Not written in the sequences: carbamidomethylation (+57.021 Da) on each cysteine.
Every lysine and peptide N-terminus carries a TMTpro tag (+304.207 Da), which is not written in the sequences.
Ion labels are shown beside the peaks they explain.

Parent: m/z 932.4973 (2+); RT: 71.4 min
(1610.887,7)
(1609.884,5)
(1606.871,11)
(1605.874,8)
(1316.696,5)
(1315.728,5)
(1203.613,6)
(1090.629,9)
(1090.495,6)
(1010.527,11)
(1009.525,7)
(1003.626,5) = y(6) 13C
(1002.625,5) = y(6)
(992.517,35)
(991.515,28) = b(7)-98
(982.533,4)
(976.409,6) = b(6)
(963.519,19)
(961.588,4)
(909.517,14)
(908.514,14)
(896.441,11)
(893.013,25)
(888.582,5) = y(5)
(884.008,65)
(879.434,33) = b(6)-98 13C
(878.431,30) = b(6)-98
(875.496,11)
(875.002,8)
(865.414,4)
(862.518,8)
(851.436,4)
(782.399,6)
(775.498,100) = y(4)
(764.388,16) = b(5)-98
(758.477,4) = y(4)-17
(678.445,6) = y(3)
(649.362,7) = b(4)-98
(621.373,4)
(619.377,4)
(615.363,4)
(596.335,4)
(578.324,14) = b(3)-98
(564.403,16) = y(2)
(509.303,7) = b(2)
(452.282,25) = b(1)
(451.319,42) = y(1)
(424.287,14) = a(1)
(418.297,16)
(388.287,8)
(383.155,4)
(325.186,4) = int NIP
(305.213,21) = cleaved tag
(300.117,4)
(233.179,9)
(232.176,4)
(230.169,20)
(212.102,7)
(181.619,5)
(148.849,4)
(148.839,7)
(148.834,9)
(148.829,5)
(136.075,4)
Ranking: {"FGS(ph)ADNIPNLK": "secure"}
PTMs: phosphorylation on S3
Molecular formula: C68[13C]14H133N16[15N]4O26P
Calculated monoisotopic mass: 1862.9789 Da
Error: +0.6 ppm
Backbone bonds with an ion: 8 of 10
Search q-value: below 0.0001
Protein match: Transmembrane and coiled-coil domains protein 1 (TMCC1, O94876)
Species: Homo sapiens
Order not shown by the fragments: S3-D5

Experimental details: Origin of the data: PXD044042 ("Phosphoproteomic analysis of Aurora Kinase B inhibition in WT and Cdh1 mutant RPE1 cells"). Organism of origin: Homo sapiens. Experimental condition: strain: RPE1; material: cells; tmt mix: wild type and Cdh1 mutant, barasertib and untreated. Protein cleavage by trypsin. Instrument: Orbitrap Eclipse, HCD.